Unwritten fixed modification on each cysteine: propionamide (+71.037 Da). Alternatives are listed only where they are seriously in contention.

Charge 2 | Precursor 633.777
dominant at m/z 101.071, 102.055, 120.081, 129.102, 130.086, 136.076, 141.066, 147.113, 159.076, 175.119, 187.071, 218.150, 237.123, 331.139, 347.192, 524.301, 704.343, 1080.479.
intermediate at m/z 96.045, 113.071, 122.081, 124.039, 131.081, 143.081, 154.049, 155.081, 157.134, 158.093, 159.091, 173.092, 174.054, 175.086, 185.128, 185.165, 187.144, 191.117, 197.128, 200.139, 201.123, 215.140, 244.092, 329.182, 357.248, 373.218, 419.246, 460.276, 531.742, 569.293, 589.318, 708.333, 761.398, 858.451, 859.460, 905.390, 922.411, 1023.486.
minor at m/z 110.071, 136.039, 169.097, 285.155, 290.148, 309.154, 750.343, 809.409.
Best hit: GEGTW[Dioxidation]DEIEAK (fairly high, 90%)
PTMs: dioxidation on W5
Chemical formula: C53H79N13O23
Calculated mass: 1265.5412 Da
Intensity explained: 45%
Source protein: Glycerol-3-phosphate dehydrogenase [NAD(+)] (PANT1444_LOCUS14173, A0A7S0EXZ6)
Neutral mass: 1265.539 Da
Order not fixed by the main ion series: G1-E2
Labelled peaks: E immonium 102.055 | y1-H2O 129.102 | y1-NH3 130.086 | y1 147.113 | a2 159.076 | W immonium 159.091 | b2 187.071 | y2-H2O 200.139 | y2-NH3 201.123 | y2 218.150 | b3 244.092 | y3-H2O 329.182 | y3 347.192 | y4 460.276 | y9-H2O 2+ 531.742 | y5 589.318 | y6 704.343 | y7-NH3 905.390 | y7 922.411 | y9 1080.479

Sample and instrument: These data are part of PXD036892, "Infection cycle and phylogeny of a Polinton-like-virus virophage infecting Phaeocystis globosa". Recorded for this sample: method: Q Exactive HF. Enzyme: trypsin. These are HCD spectra.